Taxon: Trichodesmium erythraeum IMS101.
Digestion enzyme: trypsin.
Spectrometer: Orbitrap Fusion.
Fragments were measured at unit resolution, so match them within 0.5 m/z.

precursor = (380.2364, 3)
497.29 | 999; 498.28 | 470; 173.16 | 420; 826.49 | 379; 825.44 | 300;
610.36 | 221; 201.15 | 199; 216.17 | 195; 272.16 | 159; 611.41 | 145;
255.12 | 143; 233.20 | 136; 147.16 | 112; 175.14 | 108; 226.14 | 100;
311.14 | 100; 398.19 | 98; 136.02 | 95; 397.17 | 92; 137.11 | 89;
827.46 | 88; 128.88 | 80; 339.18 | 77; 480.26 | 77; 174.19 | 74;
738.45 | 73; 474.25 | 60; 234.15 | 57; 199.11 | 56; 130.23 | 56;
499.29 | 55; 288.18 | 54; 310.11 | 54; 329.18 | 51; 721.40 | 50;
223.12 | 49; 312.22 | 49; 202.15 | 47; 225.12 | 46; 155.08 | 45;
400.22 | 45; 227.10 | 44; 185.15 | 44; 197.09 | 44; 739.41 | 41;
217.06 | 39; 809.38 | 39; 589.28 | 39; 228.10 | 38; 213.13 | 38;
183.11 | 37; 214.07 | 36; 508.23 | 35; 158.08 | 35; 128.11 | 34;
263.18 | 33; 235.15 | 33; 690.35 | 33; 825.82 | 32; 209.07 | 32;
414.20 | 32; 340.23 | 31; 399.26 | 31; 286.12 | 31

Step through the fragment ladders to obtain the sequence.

Precursor m/z 380.2364 at 3+ works out to 1137.687 Da neutral mass.

Reading from the C-terminal end, the y series starts at water plus a proton (19.018):
y1 175.14: +156.12 = R
y2 272.16: +97.02 = P
y3 400.22: +128.06 = K/Q
y4 497.29: +97.07 = P
y5 610.36: +113.07 = L/I
y6 738.45: +128.09 = K/Q
y7 825.44: +86.99 = S
From the last y ion up to MH+: 313.25 = unidentified residues

Reading, N- to C-terminus: {313.25}S(K/Q)LP(K/Q)PR (unresolved stretches are given as masses). Each L may be isoleucine.

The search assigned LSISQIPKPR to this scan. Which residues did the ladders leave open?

313.25 = LSI (calculated 313.200)
Calculated mass 1137.687 Da; observed 1137.687 Da.

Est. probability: 99%
Annotated peaks:
y1: 175.14
y2: 272.16
y3: 400.22
y4: 497.29
y5: 610.36
y6: 738.45
y7: 825.44
b2: 201.15
y2-NH3: 255.12
y4-NH3: 480.26
b2-H2O: 183.11
a2: 173.16